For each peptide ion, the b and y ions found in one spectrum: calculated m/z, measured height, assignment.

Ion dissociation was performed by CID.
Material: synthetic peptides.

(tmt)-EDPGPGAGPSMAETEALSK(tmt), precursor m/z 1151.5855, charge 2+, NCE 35
359.21 <9%> <b1+>
376.28 <7%> <y1+>
463.31 <8%> <y2+>
474.24 <100%> <b2+>
576.39 <4%> <y3+>
604.82 <1%> <y9++>
628.31 <5%> <b4+>
647.43 <11%> <y4+>
725.37 <1%> <b5+>
776.47 <7%> <y5+>
782.39 <6%> <b6+>
837.93 <7%> <y15++>
853.43 <14%> <b7+>
866.44 <7%> <y16++>
877.52 <11%> <y6+>
910.45 <10%> <b8+>
914.97 <38%> <y17++>
972.48 <6%> <y18++>
1006.56 <10%> <y7+>
1007.50 <5%> <b9+>
1077.60 <15%> <y8+>
1094.53 <4%> <b10+>
1208.64 <5%> <y9+>
1225.57 <6%> <b11+>
1295.67 <5%> <y10+>
1296.61 <4%> <b12+>
1392.72 <12%> <y11+>
1425.65 <5%> <b13+>
1449.75 <25%> <y12+>
1520.78 <8%> <y13+>
1526.70 <2%> <b14+>
1577.80 <3%> <y14+>
1655.74 <6%> <b15+>
1674.86 <17%> <y15+>
1726.78 <6%> <b16+>
1731.88 <6%> <y16+>
1828.93 <98%> <y17+>
1839.86 <6%> <b17+>
1926.90 <2%> <b18+>
1943.96 <4%> <y18+>

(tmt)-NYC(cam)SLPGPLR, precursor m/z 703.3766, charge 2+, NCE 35
344.21 <25%> <b1+>
385.26 <4%> <y3+>
442.28 <5%> <y4+>
507.28 <15%> <b2+>
539.33 <62%> <y5+>
652.41 <13%> <y6+>
667.31 <17%> <b3+>
739.45 <16%> <y7+>
754.34 <47%> <b4+>
867.42 <100%> <b5+>
899.48 <28%> <y8+>
964.48 <3%> <b6+>
1021.50 <18%> <b7+>
1062.54 <27%> <y9+>
1231.63 <15%> <b9+>

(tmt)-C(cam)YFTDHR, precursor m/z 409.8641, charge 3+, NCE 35
156.59 <14%> <y2++>
175.12 <9%> <y1+>
214.11 <4%> <y3++>
264.63 <15%> <y4++>
312.18 <66%> <y2+>
338.16 <10%> <y5++>
390.20 <26%> <b1+>
427.20 <27%> <y3+>
527.24 <7%> <b6++>
528.25 <80%> <y4+>
553.26 <100%> <b2+>
675.32 <7%> <y5+>
700.33 <23%> <b3+>
801.38 <2%> <b4+>
916.41 <5%> <b5+>

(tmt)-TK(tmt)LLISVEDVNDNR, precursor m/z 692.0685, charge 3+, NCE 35
289.16 <59%> <y2+>
331.22 <8%> <b1+>
344.74 <11%> <b2++>
401.28 <36%> <b3++>
404.19 <2%> <y3+>
457.83 <77%> <b4++>
514.37 <90%> <b5++>
518.23 <7%> <y4+>
557.88 <61%> <b6++>
607.42 <20%> <b7++>
617.30 <61%> <y5+>
637.32 <2%> <y11++>
671.94 <33%> <b8++>
729.45 <100%> <b9++>
732.33 <18%> <y6+>
778.99 <18%> <b10++>
801.56 <3%> <b3+>
836.01 <16%> <b11++>
861.37 <25%> <y7+>
872.49 <8%> <y13++>
893.52 <97%> <b12++>
914.64 <10%> <b4+>
950.54 <11%> <b13++>
960.44 <39%> <y8+>
1027.73 <8%> <b5+>
1047.47 <31%> <y9+>
1114.76 <2%> <b6+>
1160.55 <18%> <y10+>
1273.64 <5%> <y11+>

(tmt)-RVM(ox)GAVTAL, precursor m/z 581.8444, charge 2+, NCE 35
203.14 <3%> <y2+>
304.19 <3%> <y3+>
345.20 <1%> <b4++>
380.72 <4%> <b5++>
386.27 <3%> <b1+>
403.26 <1%> <y4+>
430.25 <9%> <b6++>
480.78 <34%> <b7++>
485.34 <4%> <b2+>
516.30 <100%> <b8++>
632.38 <2%> <b3+>
689.40 <1%> <b4+>
760.43 <3%> <b5+>
859.50 <13%> <b6+>
960.55 <7%> <b7+>
1031.59 <2%> <b8+>

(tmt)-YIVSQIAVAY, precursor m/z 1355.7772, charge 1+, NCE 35
393.23 <2%> <b1+>
506.32 <7%> <b2+>
605.39 <13%> <b3+>
692.42 <7%> <b4+>
820.48 <30%> <b5+>
933.56 <56%> <b6+>
1004.60 <78%> <b7+>
1103.67 <100%> <b8+>
1174.70 <84%> <b9+>

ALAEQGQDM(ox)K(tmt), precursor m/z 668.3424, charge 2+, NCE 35
256.17 <8%> <b3+>
376.28 <44%> <y1+>
385.21 <13%> <b4+>
412.21 <8%> <y5++>
476.24 <42%> <y6++>
513.27 <26%> <b5+>
523.31 <43%> <y2+>
540.76 <45%> <y7++>
570.29 <7%> <b6+>
576.28 <92%> <y8++>
632.82 <7%> <y9++>
638.34 <59%> <y3+>
698.35 <9%> <b7+>
766.40 <24%> <y4+>
813.37 <14%> <b8+>
823.42 <100%> <y5+>
951.48 <23%> <y6+>
960.41 <11%> <b9+>
1080.52 <6%> <y7+>
1151.56 <4%> <y8+>

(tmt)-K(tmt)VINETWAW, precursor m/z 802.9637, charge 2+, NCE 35
457.32 <3%> <b4++>
521.84 <13%> <b5++>
563.26 <12%> <y4+>
572.36 <36%> <b6++>
587.43 <3%> <b1+>
665.40 <55%> <b7++>
686.50 <7%> <b2+>
692.30 <7%> <y5+>
700.92 <100%> <b8++>
913.62 <2%> <b4+>
1042.67 <4%> <b5+>
1143.71 <7%> <b6+>
1329.79 <2%> <b7+>

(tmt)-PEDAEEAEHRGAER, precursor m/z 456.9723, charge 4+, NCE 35
175.12 <6%> <y1+>
242.46 <9%> <y6+++>
294.66 <7%> <y5++>
309.16 <9%> <y8+++>
327.22 <1%> <b1+>
352.17 <11%> <y9+++>
363.19 <30%> <y6++>
395.19 <10%> <y10+++>
418.87 <44%> <y11+++>
427.71 <22%> <y7++>
432.22 <7%> <y4+>
463.23 <48%> <y8++>
465.22 <4%> <b10+++>
484.23 <2%> <b11+++>
500.22 <1%> <y13+++>
507.91 <1%> <b12+++>
527.75 <100%> <y9++>
550.92 <8%> <b13+++>
571.29 <72%> <b3+>
588.32 <1%> <y5+>
592.28 <87%> <y10++>
619.28 <3%> <b9++>
627.79 <6%> <y11++>
642.33 <52%> <b4+>
685.31 <5%> <y12++>
771.37 <20%> <b5+>
900.41 <4%> <b6+>

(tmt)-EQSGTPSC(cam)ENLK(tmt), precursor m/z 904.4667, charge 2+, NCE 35
359.21 <12%> <b1+>
376.28 <22%> <y1+>
487.27 <11%> <b2+>
489.36 <9%> <y2+>
490.26 <1%> <y6++>
538.78 <2%> <y7++>
574.30 <12%> <b3+>
603.40 <19%> <y3+>
631.32 <13%> <b4+>
732.45 <61%> <y4+>
829.43 <9%> <b6+>
892.48 <10%> <y5+>
916.46 <4%> <b7+>
979.51 <5%> <y6+>
1076.56 <100%> <y7+>
1177.61 <13%> <y8+>
1205.53 <16%> <b9+>
1234.63 <24%> <y9+>
1319.57 <12%> <b10+>
1321.66 <18%> <y10+>
1432.66 <25%> <b11+>
1449.72 <11%> <y11+>

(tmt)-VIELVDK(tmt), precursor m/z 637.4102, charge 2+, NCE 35
329.24 <41%> <b1+>
376.28 <100%> <y1+>
442.32 <26%> <b2+>
473.29 <1%> <y6++>
491.30 <26%> <y2+>
571.37 <52%> <b3+>
590.37 <29%> <y3+>
684.45 <32%> <b4+>
703.46 <38%> <y4+>
783.52 <25%> <b5+>
832.50 <33%> <y5+>
898.54 <82%> <b6+>
945.58 <57%> <y6+>

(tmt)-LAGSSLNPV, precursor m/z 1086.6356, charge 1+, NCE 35
343.25 <1%> <b1+>
414.29 <3%> <b2+>
471.31 <2%> <b3+>
558.34 <5%> <b4+>
645.38 <11%> <b5+>
744.39 <1%> <y8+>
758.46 <19%> <b6+>
872.50 <100%> <b7+>
969.56 <4%> <b8+>